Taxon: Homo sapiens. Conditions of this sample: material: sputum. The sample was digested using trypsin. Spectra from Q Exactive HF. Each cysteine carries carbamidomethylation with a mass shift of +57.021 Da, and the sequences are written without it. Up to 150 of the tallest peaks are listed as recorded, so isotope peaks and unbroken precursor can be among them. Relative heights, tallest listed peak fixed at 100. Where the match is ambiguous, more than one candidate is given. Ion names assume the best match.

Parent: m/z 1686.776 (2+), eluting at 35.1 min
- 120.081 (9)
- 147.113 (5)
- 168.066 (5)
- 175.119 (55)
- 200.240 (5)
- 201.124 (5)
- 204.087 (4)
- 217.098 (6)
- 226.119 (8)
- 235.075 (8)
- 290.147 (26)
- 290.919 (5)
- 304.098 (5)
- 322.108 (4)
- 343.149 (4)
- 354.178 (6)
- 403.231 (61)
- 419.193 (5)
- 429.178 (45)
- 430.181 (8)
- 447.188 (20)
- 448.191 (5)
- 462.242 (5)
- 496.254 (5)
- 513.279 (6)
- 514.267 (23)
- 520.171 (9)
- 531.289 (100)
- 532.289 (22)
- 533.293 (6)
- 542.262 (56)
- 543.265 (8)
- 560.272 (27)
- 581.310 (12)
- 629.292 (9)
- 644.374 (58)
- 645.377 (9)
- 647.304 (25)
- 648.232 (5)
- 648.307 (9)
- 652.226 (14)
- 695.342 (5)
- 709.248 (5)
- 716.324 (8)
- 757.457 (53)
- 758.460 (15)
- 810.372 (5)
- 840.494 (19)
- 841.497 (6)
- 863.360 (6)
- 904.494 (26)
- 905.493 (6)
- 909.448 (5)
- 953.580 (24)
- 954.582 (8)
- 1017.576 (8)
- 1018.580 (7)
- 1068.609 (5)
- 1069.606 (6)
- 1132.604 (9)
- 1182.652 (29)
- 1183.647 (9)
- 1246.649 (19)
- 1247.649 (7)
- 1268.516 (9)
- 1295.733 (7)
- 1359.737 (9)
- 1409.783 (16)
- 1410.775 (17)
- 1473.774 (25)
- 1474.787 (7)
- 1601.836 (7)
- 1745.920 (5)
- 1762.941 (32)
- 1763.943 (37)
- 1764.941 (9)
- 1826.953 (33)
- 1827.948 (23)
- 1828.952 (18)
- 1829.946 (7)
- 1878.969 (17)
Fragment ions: 175.119 y(1); 290.147 y(2); 403.231 y(3); 531.289 y(4); 644.374 y(5); 757.457 y(6); 904.494 y(7); 1017.576 y(8); 1132.604 y(9); 1246.649 y(10); 1359.737 y(11); 1473.774 y(12); 1601.836 y(13); 1826.953 y(15); 447.188 b(4); 560.272 b(5); 647.304 b(6); 1268.516 b(12); 513.279 y(4)-H2O; 514.267 y(4)-NH3; 840.494 y(7)-CH4SO; 953.580 y(8)-CH4SO; 1068.609 y(9)-CH4SO; 1182.652 y(10)-CH4SO; 1295.733 y(11)-CH4SO; 1409.783 y(12)-CH4SO; 1762.941 y(15)-CH4SO; 429.178 b(4)-H2O; 542.262 b(5)-H2O; 629.292 b(6)-H2O; 716.324 b(7)-H2O; 863.360 b(8)-H2O; 419.193 a(4); 201.124 internal-SI; 226.119 internal-PQ; 235.075 internal-SM[Oxidation]; 304.098 internal-SSM[Oxidation]-H2O; 322.108 internal-SSM[Oxidation]; 354.178 internal-PQQ; 120.081 imm. F; 430.181 b(4)-H2O 13C; 448.191 b(4) 13C; 532.289 y(4) 13C; 533.293 y(4) 13C2; 543.265 b(5)-H2O 13C; 645.377 y(5) 13C; 648.307 b(6) 13C; 758.460 y(6) 13C; 841.497 y(7)-CH4SO 13C; 905.493 y(7) 13C; 954.582 y(8)-CH4SO 13C; 1018.580 y(8) 13C; 1069.606 y(9)-CH4SO 13C; 1183.647 y(10)-CH4SO 13C; 1247.649 y(10) 13C; 1410.775 y(12)-CH4SO 13C; 1474.787 y(12) 13C; 1763.943 y(15)-CH4SO 13C; 1764.941 y(15)-CH4SO 13C2; 1827.948 y(15) 13C; 1828.952 y(15) 13C2; 1829.946 y(15) 13C3
Match: [Gln->pyro-Glu]-QTFSISSM[Oxidation]SENGYDPQQNLNDLM[Oxidation]LLQLDR
How sure: 0.99
PTMs: cyclisation to pyroglutamate on the N-terminus, oxidation on M8 and oxidation on M23
Theoretical neutral mass: 3371.5286 Da
Matched intensity: 90%
Bond coverage: 18 of 28
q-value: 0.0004
Taxon: Homo sapiens
Residues the ladder does not order: Q1-S4, S7-G12, Y13-D14, P15-Q16